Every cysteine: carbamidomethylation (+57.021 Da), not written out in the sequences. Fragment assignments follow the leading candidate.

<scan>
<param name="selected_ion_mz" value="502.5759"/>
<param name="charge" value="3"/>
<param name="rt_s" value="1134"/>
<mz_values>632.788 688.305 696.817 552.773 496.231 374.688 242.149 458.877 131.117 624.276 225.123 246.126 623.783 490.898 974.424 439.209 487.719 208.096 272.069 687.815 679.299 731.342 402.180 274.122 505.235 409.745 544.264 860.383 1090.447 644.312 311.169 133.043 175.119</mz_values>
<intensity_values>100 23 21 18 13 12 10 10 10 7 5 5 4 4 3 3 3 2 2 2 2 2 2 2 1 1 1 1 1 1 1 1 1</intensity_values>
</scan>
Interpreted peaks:
m/z 175.119: y1
m/z 505.235: y5
m/z 374.688: y7++
m/z 439.209: y8++
m/z 496.231: y9++
m/z 552.773: y10++
m/z 632.788: y11++
m/z 696.817: y12++
m/z 242.149: b2
m/z 402.180: b3
m/z 644.312: y6-NH3
m/z 731.342: y7-NH3
m/z 860.383: y8-NH3
m/z 974.424: y9-NH3
m/z 487.719: y9-NH3++
m/z 544.264: y10-NH3++
m/z 623.783: y11-H2O++
m/z 624.276: y11-NH3++
m/z 687.815: y12-H2O++
m/z 688.305: y12-NH3++
m/z 225.123: b2-NH3
m/z 246.126: int(CL-CO)
m/z 274.122: int(CL)
m/z 133.043: immonium C(cam)
Best match: LQCLNESREGSGR (0.99)
Molecular formula: C58H100N22O23S | Error: +0.4 ppm | Bond coverage: 8 of 12 | Taxon: Homo sapiens | Precursor neutral mass: 1504.706 Da | Residues the ladder does not order: S7-R8, E9-G12

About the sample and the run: Species: Homo sapiens. The study asks whether N-terminal cysteine proteins are acetylated by NatA or oxidised by the oxygen-sensing enzyme ADO. Here, FLAG-tagged JunB was immunoprecipitated from ADO knockout HAP1 cells treated with control siRNA or siRNA against NAA10 or NAA20, with two biological replicates each. The JunB N-terminal acetylation status was then determined by LC-MS/MS. Sample conditions: strain: HAP1; material: cells; genotype: ADO knockout, transfected with JUNB-FLAG plasmid; health: chronic myelogenous leukemia derived cell line; treatment: non-targeting control siRNA; dose: 25 nM siRNA; medium: IMDM; extract: JUNB-FLAG immunoprecipitation (Flag-Trap), Arg-C digest. For these measurements the instrument was Orbitrap Eclipse and fragmentation was done by HCD.